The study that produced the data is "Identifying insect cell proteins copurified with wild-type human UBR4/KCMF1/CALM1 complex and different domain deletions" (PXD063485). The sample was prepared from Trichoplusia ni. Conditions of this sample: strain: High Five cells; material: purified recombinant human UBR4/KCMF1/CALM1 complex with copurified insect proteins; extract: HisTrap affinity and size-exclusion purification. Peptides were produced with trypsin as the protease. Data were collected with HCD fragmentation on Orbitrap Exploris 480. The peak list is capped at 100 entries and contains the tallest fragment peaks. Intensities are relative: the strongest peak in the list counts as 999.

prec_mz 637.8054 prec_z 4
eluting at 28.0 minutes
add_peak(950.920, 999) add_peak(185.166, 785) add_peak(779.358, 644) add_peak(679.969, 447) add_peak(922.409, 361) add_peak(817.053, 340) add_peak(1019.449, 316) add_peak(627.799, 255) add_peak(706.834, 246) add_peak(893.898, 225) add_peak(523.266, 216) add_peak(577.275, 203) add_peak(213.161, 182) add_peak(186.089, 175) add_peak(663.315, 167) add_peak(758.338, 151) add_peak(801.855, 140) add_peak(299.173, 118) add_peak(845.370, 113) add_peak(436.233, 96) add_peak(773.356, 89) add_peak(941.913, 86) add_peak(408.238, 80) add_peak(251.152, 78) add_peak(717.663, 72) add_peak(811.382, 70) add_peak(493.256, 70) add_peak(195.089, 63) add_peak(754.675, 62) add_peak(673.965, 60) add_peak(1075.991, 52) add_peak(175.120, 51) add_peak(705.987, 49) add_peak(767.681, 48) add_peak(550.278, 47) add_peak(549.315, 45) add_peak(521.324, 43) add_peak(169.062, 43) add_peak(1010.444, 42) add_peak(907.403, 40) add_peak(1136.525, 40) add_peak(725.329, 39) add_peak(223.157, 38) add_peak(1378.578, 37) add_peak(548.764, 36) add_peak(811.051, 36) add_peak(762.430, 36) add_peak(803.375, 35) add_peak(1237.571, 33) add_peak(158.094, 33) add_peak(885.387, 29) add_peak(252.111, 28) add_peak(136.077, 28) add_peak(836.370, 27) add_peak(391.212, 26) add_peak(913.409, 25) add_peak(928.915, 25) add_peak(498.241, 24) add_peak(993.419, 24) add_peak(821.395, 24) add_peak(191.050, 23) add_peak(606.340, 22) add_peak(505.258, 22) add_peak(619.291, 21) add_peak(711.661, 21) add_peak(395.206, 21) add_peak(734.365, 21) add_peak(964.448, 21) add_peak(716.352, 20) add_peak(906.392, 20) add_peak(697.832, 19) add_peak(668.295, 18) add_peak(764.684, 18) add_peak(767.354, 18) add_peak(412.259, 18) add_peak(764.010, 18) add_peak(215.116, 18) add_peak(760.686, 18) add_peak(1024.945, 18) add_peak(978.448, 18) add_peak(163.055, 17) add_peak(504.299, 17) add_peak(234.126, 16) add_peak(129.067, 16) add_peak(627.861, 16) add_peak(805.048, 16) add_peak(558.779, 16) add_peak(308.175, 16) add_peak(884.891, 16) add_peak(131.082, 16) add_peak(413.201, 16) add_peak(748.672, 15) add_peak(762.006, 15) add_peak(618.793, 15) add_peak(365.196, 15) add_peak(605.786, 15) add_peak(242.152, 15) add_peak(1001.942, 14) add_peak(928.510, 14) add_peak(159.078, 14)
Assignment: VLGQLHGGPSSCSATGTNRSDQYGR [firm]
PTMs: none
Chemical formula: C103H166N36O38S
Precursor mass error: +1.6 ppm
Bond coverage: 20 of 24
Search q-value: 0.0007
Protein: Protease 1 (P15636)
Protein positions: 410-434
Organism: Achromobacter lyticus
Peak annotations:
y1	175.120
y3	395.206
y4	523.266
y6	725.329
y8++	498.241
y9++	548.764
y10++	577.275
y11++	627.799
y12++	663.315
y13++	706.834
y14++	758.338
y15++	801.855
y16++	845.370
y17++	893.898
y18++	922.409
y19++	950.920
y20++	1019.449
y20+++	679.969
y21++	1075.991
y21+++	717.663
y23+++	779.358
y24+++	817.053
b2	213.161
b8	762.430
y1-NH3	158.094
y2-NH3	215.116
y4-H2O	505.258
y8-NH3	978.448
y10-NH3	1136.525
y11-NH3	1237.571
y11-H2O++	618.793
y11-NH3++	619.291
y13-H2O++	697.832
y16-H2O++	836.370
y17-H2O++	884.891
y17-NH3++	885.387
y18-H2O++	913.409
y19-H2O++	941.913
y20-H2O++	1010.444
b10-H2O	928.510
a2	185.166
int SA-CO	131.082
int SA	159.078
int SC-CO	163.055
int GQ	186.089
int SC	191.050
int HG	195.089
int LH-CO	223.157
int QL	242.152
int LH	251.152
int HGG	252.111
int LGQ	299.173
int LHG	308.175
int LHGG	365.196
int LGQL	412.259
int GQLH	436.233
imm(Y)	136.077